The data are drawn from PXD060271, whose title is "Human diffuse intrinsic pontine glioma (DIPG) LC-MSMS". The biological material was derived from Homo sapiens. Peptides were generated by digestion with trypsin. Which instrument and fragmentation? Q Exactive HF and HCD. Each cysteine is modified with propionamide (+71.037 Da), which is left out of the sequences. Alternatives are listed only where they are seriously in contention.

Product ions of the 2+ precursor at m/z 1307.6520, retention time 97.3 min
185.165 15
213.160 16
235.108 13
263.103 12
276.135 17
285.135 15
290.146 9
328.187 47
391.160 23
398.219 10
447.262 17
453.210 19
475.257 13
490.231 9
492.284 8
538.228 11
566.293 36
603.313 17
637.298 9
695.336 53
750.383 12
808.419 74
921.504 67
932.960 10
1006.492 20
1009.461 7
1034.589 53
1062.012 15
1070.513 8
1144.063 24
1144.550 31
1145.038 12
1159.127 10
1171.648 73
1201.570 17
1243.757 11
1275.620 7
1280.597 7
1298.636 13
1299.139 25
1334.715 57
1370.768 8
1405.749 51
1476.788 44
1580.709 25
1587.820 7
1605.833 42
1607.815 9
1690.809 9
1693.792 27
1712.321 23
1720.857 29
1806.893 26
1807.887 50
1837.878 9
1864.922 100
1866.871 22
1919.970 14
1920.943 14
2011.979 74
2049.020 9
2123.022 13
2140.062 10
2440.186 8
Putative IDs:
#1 IVDFQFGSDEAAYHLIIELYDR [secure, 99%]
Modifications: none
Elemental formula: C121H176N28O37
Theoretical neutral mass: 2613.2751 Da
Intensity explained: 87%
Backbone bonds with an ion: 20 of 21
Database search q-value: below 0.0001
From protein: Ribosome quality control complex subunit NEMF (NEMF, O60524)
Order not fixed by the main ion series: I1-V2
Matched peaks: y16 1864.922, y6 808.419, y17 2011.979, y9 1171.648, y7 921.504, y10 1334.715, y5 695.336, y8 1034.589, y11 1405.749, y15 1807.887, b3 328.187, y12 1476.788, y13 1605.833, y4 566.293, y14 1720.857, b15 1693.792, b16 1806.893, precursor-NH3^2+ 1299.139, b14 1580.709, y19^2+ 1144.063, internal DFQ 391.160, y17^2+ 1006.492, y3 453.210, b5 603.313, internal FQ 276.135, y20^2+ 1201.570, a4 447.262, b2 213.160, a2 185.165, y18-NH3^2+ 1062.012, b17 1919.970, b4 475.257, y18-NH3 2123.022, internal AY 235.108, precursor-H2O^2+ 1298.636, b6 750.383, internal DF 263.103, internal DFQF 538.228, y16^2+ 932.960, y18 2140.062, internal VDFQ 490.231, b18 2049.020, y2 290.146, y18^2+ 1070.513, b21 2440.186, b9 1009.461, b12 1280.597, y13-H2O 1587.820